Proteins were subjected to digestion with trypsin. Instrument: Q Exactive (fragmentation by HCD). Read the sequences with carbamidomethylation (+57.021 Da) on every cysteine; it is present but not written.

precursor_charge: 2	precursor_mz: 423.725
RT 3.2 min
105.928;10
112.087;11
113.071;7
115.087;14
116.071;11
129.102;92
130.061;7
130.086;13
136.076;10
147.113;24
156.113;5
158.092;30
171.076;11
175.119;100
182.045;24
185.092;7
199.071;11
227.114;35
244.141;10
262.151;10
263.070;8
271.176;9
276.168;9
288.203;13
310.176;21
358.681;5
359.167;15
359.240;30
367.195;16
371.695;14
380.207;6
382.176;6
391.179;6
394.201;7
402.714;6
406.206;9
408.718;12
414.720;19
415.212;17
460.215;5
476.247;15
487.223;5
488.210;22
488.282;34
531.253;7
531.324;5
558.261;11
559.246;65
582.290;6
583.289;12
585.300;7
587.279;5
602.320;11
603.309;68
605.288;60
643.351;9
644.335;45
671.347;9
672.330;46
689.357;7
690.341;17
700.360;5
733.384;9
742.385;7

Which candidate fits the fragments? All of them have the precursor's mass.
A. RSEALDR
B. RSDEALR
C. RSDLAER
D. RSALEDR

Candidate B.

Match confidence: very high
Interpreted peaks: 112.087 (immonium R-NH3) | 158.092 (y1-NH3) | 175.119 (y1) | 227.114 (b2-NH3) | 244.141 (b2) | 271.176 (y2-NH3) | 288.203 (y2) | 359.167 (b3) | 359.240 (y3) | 414.720 (parent-H2O²⁺) | 415.212 (parent-NH3²⁺) | 460.215 (a4) | 488.210 (b4) | 488.282 (y4) | 531.253 (a5) | 559.246 (b5) | 585.300 (y5-H2O) | 603.309 (y5) | 644.335 (a6) | 672.330 (b6) | 690.341 (y6)